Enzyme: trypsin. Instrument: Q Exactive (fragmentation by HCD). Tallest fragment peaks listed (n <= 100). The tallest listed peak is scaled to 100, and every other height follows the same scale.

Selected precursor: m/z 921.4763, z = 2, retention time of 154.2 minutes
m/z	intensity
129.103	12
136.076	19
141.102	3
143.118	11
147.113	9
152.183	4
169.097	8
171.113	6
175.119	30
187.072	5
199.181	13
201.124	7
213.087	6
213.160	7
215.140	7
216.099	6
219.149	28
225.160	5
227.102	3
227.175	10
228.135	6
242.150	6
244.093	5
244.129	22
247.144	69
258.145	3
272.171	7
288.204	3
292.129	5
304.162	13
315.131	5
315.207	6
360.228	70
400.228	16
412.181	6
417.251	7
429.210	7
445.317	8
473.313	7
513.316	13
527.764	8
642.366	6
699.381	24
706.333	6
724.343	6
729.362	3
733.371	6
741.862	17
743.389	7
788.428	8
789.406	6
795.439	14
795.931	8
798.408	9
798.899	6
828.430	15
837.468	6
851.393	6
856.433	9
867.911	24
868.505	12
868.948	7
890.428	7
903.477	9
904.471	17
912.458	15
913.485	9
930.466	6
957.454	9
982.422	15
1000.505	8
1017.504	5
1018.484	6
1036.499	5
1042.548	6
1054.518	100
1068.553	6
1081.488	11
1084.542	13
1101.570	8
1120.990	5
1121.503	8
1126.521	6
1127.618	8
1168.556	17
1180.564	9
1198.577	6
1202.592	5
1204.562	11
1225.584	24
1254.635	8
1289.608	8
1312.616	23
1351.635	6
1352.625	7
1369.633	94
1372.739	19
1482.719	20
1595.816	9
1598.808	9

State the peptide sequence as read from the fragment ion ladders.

A neutral mass of 1840.938 Da follows from the precursor at m/z 921.4763 with charge 2+.

The y-ion series, read from the C-terminus, with a start of 19.018 (water plus a proton):
y2 244.129: +225.111 = perhaps P + Q (order unknown)
y3 400.228: +156.099 = R
y4 513.316: +113.088 = L/I
y5 642.366: +129.050 = E
y6 699.381: +57.015 = G
y7 828.430: +129.049 = E
y8 957.454: +129.024 = E
y9 1054.518: +97.064 = P
y10 1168.556: +114.038 = N
y11 1225.584: +57.028 = G
y12 1312.616: +87.032 = S
y13 1369.633: +57.017 = G
y14 1482.719: +113.086 = L/I
y15 1595.816: +113.097 = L/I
Remainder from the last y ion to MH+: 246.13 = perhaps F + V (order unknown)

The b-ion series, read from the N-terminus, with a start of 1.007 (one proton):
b2 247.144: +246.137 = perhaps F + V (order unknown)
b3 360.228: +113.084 = L/I
b4 473.313: +113.085 = L/I
b? 788.428: +315.115 = perhaps E + W (order unknown)
b? 1598.808: +810.380 = a gap, not read here
Last b ion to whole peptide (MH+, less water): 225.13 = perhaps P + Q (order unknown)

Reading, N- to C-terminus: [gap 246.137]LLGSGNPEEGELR[gap 225.111] (unresolved stretches are given as masses). L = Leu or Ile.

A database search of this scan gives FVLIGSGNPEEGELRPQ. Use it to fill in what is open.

FV accounts for the 246.137 gap (calc. 246.137).
PQ accounts for the 225.111 gap (calc. 225.111).
Calculated mass 1840.932 Da; observed 1840.938 Da.

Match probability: 0.99
Annotated peaks:
  143.118 internal IG-CO
  171.113 internal IG
  187.072 internal EG
  199.181 internal LI-CO
  213.160 internal VL
  219.149 a2
  227.102 y2-NH3
  227.175 internal LI
  244.129 y2
  247.144 b2
  258.145 internal IGS
  360.228 b3
  400.228 y3
  445.317 a4
  473.313 b4
  513.316 y4
  527.764 y9²⁺
  642.366 y5
  699.381 y6
  741.862 y14²⁺
  788.428 b8
  789.406 y15-H2O²⁺
  798.408 y15²⁺
  828.430 y7
  912.458 parent-H2O²⁺
  957.454 y8
  1036.499 y9-H2O
  1054.518 y9
  1126.521 b11-NH3
  1168.556 y10
  1225.584 y11
  1312.616 y12
  1351.635 y13-H2O
  1352.625 y13-NH3
  1369.633 y13
  1482.719 y14
  1595.816 y15
  1598.808 b15